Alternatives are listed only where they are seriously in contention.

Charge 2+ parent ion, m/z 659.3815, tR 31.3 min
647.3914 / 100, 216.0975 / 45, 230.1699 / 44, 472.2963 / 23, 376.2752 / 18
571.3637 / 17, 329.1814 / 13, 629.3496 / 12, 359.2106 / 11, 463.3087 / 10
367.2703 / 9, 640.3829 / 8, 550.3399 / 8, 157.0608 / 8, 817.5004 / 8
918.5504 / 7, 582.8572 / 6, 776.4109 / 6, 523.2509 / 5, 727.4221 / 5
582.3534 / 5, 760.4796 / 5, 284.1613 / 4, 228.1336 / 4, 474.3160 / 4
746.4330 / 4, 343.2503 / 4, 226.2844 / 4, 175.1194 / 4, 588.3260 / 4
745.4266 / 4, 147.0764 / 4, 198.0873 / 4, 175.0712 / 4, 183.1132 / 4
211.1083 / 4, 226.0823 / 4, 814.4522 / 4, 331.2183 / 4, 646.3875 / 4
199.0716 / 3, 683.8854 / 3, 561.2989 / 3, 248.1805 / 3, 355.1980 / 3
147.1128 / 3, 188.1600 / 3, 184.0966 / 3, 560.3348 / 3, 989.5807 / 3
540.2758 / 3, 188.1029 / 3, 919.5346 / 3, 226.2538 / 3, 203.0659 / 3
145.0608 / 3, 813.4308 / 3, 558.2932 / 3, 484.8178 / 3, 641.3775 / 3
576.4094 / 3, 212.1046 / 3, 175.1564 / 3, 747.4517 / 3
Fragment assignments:
376.2752 y1
463.3087 y2
550.3399 y3
647.3914 y4
760.4796 y5
817.5004 y6
918.5504 y7
989.5807 y8
216.0975 b2
329.1814 b3
558.2932 b6
198.0873 b2-18
199.0716 b2-17
540.2758 b6-18
188.1029 a2
147.0764 internal SS-28
157.0608 internal SS-18
175.0712 internal SS
228.1336 internal NL
355.1980 internal GIPS
230.1699 intact tag
Interpretation: TNLATGIPSSK[TMT6plex], probability 0.99
Mods: a TMT 6/10/11-plex tag on K11 | Calculated mass: 1316.7503 Da | Matched intensity: 58% | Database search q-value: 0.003 | Species: Homo sapiens | Precursor neutral mass: 1316.748 Da

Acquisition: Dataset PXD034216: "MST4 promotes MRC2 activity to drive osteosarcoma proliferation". The sample was prepared from Homo sapiens. Experimental condition: strain: SaOS-2; material: osteosarcoma cells; tmt mix: MST4 overexpression and empty vector control, three replicates each. Protein digestion was performed with trypsin. Mass spectrometer Orbitrap Fusion, fragmentation HCD.